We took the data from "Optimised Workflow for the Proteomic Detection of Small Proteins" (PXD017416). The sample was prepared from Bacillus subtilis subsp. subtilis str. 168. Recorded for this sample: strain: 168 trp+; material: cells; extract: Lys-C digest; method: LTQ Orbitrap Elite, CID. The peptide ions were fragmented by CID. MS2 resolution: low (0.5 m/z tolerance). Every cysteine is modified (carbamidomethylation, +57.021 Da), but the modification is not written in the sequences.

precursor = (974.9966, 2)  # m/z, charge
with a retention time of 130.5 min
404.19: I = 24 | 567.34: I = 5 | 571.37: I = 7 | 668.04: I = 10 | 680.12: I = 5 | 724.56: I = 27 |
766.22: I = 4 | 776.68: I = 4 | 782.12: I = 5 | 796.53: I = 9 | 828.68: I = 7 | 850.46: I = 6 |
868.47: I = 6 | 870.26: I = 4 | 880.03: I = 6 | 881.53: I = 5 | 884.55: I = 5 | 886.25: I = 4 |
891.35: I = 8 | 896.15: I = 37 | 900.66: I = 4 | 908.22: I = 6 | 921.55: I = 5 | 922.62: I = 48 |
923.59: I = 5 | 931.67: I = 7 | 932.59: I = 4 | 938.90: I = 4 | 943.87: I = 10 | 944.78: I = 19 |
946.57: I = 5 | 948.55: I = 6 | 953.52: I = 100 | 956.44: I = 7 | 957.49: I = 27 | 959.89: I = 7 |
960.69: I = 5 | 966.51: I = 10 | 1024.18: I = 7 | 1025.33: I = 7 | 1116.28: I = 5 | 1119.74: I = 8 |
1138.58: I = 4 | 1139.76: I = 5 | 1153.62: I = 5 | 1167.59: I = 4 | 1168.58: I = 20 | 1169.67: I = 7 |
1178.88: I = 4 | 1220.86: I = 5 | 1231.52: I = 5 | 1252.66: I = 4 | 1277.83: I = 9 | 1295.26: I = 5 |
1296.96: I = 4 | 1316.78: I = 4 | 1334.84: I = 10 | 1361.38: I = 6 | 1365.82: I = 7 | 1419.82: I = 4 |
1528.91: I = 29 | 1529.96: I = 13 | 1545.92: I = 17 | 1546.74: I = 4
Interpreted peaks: 404.19 (y3), 567.34 (y4), 668.04 (y12^2+), 724.56 (y13^2+), 782.12 (y14^2+), 850.46 (y7), 896.15 (y16^2+), 1119.74 (y9), 1220.86 (y10), 1252.66 (b12-NH3), 1277.83 (y11), 1316.78 (y12-H2O), 1334.84 (y12), 1365.82 (b13-NH3), 1528.91 (b14-NH3), 1529.96 (b14-NH3 iso1), 1545.92 (b14), 1546.74 (b14 iso1)
Call: (+43.01)-DVEDLGGTLRLGLYPCK
Match probability: 0.85
Runners-up: -
Precursor mass error: +3.2 ppm
Matched intensity: 33%
Backbone bonds with an ion: 10 of 16
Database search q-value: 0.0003
Precursor neutral mass: 1947.979 Da
Order not fixed by the main ion series: V2-E3, L9-R10, L11-L13, P15-K17